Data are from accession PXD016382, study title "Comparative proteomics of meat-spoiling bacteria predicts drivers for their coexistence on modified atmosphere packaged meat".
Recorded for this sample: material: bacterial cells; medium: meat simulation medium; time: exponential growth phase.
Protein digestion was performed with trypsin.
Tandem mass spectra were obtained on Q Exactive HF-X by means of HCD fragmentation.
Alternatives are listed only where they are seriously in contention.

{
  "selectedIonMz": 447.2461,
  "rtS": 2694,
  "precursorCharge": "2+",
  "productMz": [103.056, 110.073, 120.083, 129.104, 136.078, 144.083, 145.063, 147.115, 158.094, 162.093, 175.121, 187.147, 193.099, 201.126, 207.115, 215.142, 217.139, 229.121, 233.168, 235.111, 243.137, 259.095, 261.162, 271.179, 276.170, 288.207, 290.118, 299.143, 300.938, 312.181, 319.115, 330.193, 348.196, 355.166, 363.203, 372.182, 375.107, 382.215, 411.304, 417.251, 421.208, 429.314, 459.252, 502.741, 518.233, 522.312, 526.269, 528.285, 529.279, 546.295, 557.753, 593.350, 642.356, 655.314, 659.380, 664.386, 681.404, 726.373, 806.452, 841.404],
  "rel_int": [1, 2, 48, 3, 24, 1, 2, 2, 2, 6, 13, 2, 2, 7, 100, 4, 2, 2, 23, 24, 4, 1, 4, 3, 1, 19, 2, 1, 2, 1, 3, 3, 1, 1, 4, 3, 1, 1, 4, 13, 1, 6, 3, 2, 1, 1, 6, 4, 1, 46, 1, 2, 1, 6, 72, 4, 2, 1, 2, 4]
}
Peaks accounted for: y1+ 175.121, y2+ 288.207, y3+ 417.251, y4+ 546.295, y5+ 659.380, y5++ 330.193, y6+ 806.452, b2+ 235.111, b3+ 348.196, y1-NH3+ 158.094, y2-NH3+ 271.179, y4-H2O+ 528.285, y5-NH3+ 642.356, a2+ 207.115, int. IE-CO 215.142, int. FI-CO 233.168, int. IE 243.137, int. EE 259.095, int. FI 261.162, int. IEE 372.182, immonium F 120.083
Proposed sequence: SFIEEIR
Match confidence: 0.99
Not ruled out: none
PTMs: none
Chemical formula: C40H64N10O13
Precursor error: +13.7 ppm
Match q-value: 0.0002
From protein: Pur operon repressor (purR, A0A9Q3SVX8)
Neutral mass: 892.478 Da
Residues whose order the peaks leave open: none